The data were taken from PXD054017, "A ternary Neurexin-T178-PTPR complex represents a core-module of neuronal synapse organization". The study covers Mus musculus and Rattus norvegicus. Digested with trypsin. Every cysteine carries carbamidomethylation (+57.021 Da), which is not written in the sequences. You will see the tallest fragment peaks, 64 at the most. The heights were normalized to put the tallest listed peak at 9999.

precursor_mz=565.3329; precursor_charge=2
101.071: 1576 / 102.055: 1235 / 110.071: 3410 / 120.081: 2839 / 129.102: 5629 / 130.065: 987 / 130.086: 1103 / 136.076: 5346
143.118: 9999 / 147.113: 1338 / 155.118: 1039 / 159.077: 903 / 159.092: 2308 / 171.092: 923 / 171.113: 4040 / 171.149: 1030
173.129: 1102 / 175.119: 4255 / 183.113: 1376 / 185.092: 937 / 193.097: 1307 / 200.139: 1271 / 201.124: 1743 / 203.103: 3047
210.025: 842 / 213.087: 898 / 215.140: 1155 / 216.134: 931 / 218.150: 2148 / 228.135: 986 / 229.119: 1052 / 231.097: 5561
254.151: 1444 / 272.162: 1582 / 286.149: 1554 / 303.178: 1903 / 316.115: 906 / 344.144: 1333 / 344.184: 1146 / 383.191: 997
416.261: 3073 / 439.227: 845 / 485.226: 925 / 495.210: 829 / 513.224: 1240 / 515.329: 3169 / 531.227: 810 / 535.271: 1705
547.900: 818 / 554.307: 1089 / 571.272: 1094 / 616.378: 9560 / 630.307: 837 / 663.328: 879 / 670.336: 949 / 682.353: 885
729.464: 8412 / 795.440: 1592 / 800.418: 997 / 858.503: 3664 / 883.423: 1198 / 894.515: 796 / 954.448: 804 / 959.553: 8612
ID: AVTELTVIQR (confidence 0.99)
Chemical formula: C49H88N14O16
Error: +0.9 ppm
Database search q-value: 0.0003
Neutral mass: 1128.651 Da
Stretches of unproven order: A1-V2
What each peak is:
mz,ion
101.071,imm Q
102.055,imm E
143.118,a2+
171.113,b2+
173.129,int. VT-CO
175.119,y1+
183.113,int. VT-H2O
201.124,int. VT
203.103,int. TE-CO
213.087,int. TE-H2O
215.140,int. LT
231.097,int. TE
254.151,b3-H2O+
272.162,b3+
286.149,y2-NH3+
303.178,y2+
344.184,int. TEL
383.191,b4-H2O+
416.261,y3+
515.329,y4+
616.378,y5+
729.464,y6+
858.503,y7+
959.553,y8+